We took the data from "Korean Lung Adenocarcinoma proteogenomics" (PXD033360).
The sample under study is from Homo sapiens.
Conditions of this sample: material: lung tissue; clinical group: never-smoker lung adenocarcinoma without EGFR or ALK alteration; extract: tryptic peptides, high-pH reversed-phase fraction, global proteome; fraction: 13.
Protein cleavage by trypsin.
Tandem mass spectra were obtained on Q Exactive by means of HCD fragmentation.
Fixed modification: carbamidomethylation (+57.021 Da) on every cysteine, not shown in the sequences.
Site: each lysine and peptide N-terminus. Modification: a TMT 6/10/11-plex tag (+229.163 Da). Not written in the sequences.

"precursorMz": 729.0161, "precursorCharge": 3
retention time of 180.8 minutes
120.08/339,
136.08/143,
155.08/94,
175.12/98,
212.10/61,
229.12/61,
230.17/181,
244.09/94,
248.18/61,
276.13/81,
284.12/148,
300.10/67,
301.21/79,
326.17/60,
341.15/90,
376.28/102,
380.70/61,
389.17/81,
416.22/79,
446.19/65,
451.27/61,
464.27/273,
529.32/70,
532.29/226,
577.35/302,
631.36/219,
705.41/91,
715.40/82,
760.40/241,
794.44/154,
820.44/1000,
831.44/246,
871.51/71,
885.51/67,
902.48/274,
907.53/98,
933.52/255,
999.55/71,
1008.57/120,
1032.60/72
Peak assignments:
389.17 y4
446.19 y5 +G
301.21 b1 +A
464.27 b2 +Y
577.35 b3 +L
705.41 b4 +Q
820.44 b5 +D
933.52 b6 +L
1032.60 b7 +V
155.08 int. GP
212.10 int. GPG
229.12 int. DL
244.09 int. QD
276.13 int. FQ
284.12 int. PGE
341.15 int. GPGE
120.08 F immonium
136.08 Y immonium
230.17 tag ion
Call: AYLQDLVEGMDFQGPGES
Probability correct: 0.99
Close rivals: none
Elemental formula: C93[13C]4H146N21[15N]O33S | Monoisotopic mass: 2184.0248 Da | Precursor mass error: +0.8 ppm | Bonds covered: 9 of 17 | Organism: Homo sapiens | Precursor neutral mass: 2184.026 Da | Order taken from the database: E8-Q13, P15-S18